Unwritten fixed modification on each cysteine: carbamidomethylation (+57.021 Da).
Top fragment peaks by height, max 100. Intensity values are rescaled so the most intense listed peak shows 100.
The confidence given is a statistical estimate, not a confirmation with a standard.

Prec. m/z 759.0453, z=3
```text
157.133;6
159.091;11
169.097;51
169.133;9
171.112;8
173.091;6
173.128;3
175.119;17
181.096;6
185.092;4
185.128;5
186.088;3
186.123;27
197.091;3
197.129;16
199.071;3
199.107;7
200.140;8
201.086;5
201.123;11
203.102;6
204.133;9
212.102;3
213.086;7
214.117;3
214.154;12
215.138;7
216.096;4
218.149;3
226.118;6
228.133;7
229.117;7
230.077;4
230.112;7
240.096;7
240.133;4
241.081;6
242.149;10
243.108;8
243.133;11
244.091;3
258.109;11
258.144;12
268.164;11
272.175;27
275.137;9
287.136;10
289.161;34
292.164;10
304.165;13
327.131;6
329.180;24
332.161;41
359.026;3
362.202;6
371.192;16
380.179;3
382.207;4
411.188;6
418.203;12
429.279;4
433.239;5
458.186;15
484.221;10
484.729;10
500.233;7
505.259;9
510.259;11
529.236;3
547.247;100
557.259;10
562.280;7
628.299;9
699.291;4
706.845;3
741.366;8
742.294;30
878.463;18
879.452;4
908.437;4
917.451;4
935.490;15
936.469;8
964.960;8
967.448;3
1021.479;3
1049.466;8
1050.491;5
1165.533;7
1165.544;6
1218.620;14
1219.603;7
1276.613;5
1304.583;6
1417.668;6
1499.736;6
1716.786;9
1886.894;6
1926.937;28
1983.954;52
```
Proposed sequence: no peptide assigned
Precursor neutral mass: 2274.114 Da

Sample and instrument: Sample source (organism): Mus musculus. Proteins were subjected to digestion with trypsin. Instrument: timsTOF. Fragment peaks have been charge-reduced to 1+ wherever their charge could be determined.